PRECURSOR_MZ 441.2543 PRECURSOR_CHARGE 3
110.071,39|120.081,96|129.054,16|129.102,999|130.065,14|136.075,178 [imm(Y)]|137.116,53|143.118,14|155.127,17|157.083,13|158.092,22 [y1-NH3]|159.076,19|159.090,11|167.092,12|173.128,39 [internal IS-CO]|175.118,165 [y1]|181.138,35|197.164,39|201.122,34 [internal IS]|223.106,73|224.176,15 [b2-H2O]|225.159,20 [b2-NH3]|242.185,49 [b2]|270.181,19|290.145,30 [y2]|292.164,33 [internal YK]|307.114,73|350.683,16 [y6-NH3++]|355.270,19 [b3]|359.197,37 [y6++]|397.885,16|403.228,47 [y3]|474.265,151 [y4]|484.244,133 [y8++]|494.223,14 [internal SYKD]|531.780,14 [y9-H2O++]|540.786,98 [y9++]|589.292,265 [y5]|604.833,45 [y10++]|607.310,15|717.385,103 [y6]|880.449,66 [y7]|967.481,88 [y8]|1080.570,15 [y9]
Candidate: LKISYKDALDR, probability 0.70; or LKISYKDAIN(deam)R, probability 0.20
Different peptides fit this precursor.

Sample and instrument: In terms of species, the sample is from Homo sapiens. Sample details: material: primary proximal tubular epithelial cells; method: SILAC spike-in (heavy reference), Q Exactive. For these spectra the fragmentation method was HCD.